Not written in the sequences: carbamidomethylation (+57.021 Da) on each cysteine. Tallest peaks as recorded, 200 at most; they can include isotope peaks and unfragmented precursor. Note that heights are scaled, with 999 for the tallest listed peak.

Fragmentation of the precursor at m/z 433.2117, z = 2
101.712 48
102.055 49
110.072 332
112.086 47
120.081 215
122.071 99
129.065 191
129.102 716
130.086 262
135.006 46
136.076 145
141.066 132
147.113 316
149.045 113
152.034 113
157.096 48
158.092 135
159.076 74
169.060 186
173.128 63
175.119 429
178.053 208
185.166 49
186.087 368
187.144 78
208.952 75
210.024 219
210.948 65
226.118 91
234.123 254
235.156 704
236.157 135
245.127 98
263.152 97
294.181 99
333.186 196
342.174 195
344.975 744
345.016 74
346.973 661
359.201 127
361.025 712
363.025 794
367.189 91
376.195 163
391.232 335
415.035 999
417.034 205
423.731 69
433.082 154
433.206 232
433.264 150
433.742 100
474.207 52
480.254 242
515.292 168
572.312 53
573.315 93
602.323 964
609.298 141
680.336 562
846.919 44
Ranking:
#1 GQAEFGTR, probability 99%
Formula: C36H56N12O13
Theoretical neutral mass: 864.4090 Da
Mass error: -0.2 ppm
Backbone bonds with an ion: 5 of 7
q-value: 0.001
Residues the ladder does not order: G1-Q2, G6-T7
Matched peaks:
680.34,y6
175.12,y1
186.09,b2
480.25,y4
120.08,immonium F
333.19,y3
169.06,b2-17
609.30,y5
158.09,a2
102.06,immonium E
112.09,immonium R-17

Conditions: Proteins were cut into peptides with trypsin. The instrument used was Orbitrap Fusion. Where isotope peaks gave a fragment's charge, it was converted to its singly charged m/z.